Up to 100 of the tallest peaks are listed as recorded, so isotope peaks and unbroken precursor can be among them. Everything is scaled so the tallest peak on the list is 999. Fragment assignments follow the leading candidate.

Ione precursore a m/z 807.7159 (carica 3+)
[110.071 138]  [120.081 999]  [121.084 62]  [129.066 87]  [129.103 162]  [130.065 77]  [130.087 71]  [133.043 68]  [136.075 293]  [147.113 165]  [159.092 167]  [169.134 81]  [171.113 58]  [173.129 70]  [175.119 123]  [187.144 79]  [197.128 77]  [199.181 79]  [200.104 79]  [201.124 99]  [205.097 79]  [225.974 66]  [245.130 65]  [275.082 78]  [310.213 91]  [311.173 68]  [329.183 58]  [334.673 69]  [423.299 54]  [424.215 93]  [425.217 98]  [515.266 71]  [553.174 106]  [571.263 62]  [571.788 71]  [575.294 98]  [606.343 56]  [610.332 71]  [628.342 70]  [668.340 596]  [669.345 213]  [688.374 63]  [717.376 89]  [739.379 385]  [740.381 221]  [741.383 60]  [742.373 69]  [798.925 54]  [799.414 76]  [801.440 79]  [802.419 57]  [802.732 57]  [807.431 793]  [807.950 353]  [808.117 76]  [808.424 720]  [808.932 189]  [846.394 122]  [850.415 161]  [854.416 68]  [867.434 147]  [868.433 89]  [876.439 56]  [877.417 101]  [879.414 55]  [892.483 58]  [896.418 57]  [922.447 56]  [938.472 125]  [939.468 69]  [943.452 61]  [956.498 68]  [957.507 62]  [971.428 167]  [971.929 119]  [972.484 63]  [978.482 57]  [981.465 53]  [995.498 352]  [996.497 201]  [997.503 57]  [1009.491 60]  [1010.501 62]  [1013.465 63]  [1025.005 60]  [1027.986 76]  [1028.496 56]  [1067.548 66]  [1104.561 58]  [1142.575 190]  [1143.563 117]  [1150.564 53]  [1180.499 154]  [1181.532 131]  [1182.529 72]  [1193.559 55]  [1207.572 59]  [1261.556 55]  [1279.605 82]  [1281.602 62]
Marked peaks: 120.081 [F immonium]; 668.340 [y6]; 739.379 [y7]; 995.498 [y10]; 136.075 [Y immonium]; 740.381 [y7 isotope]; 669.345 [y6 isotope]; 996.497 [y10 isotope]; 1142.575 [y11]; 159.092 [W immonium]; 147.113 [y1]; 129.103 [y1-H2O]; 850.415 [y8-NH3]; 1180.499 [b10]; 867.434 [y8]; 938.472 [y9]; 553.174 [int. NC(cam)YD]; 201.124 [int. TV]; 424.215 [y4]; 868.433 [y8 isotope]; 129.066 [b2]; 200.104 [int. AQ]; 205.097 [int. FG]; 275.082 [int. NC(cam)]; 610.332 [b6-H2O]; 515.266 [b5]; 571.788 [y11++]; 130.087 [y1-NH3]; 173.129 [int. TV-CO]; 628.342 [b6]; 939.468 [y9 isotope]; 334.673 [y6++]; 311.173 [b4-H2O]; 133.043 [C(cam) immonium]; 245.130 [int. PF]; 121.084 [F immonium isotope]; 741.383 [y7 2nd isotope]; 329.183 [b4]; 997.503 [y10 2nd isotope]; 978.482 [y10-NH3]; 1261.556 [b11-H2O]
Leading candidate: AGTVWINC(cam)YDVFGAQAPFGGYK
Confidence in the match: 0.98
Other candidates: none in contention
Elemental formula: C113H157N27O31S
Calculated mass: 2420.1260 Da
Protein: aldehyde dehydrogenase (NAD(+)) (LOC118302465, A0A8D3ED83)
Position in protein: 471-492
Protein's organism: Scophthalmus maximus
Precursor neutral mass: 2420.126 Da
Residues the ladder does not order: A1-G2, T3-V4, N7-D10, P17-F18, G19-Y21

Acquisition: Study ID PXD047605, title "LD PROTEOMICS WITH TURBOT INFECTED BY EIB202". The sample derives from Scophthalmus maximus. Experimental condition: material: liver lipid droplets; time: 48 hours post-injection; treatment: PBS injection (control). The peptides come from proteins digested with trypsin. Note that the data were acquired on Q Exactive HF with HCD fragmentation.